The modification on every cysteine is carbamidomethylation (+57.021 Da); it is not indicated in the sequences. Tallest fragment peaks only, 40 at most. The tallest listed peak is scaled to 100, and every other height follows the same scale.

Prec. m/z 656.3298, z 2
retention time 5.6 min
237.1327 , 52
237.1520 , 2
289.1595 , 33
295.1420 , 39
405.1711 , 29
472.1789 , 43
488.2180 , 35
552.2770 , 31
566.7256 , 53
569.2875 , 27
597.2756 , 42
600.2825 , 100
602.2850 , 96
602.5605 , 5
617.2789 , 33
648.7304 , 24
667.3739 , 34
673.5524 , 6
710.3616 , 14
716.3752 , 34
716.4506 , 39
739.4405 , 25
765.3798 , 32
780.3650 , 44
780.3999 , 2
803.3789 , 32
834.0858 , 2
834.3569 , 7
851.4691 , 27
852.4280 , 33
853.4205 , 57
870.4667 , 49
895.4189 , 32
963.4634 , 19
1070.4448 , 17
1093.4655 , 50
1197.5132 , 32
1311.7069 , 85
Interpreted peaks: y2 +NR at 289.1595; y5 +SPE at 602.2850; y7 +HI at 852.4280; b5 at 597.2756; b6 +I at 710.3616
Proposed sequence: LSCVHISPENR [fairly confident]
Mods: only the fixed ones | Monoisotopic mass: 1310.6401 Da | Explained intensity: 17% | Cleavages seen: 4 of 10 | Protein: Sperm acrosome membrane-associated protein 1 (Spaca1, Q9DA48) | Position in protein: 146-156

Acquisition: Sampled organism(s): Mus musculus. The sample: method: nanoLC-MS/MS, timsTOF Pro. The digestion used trypsin.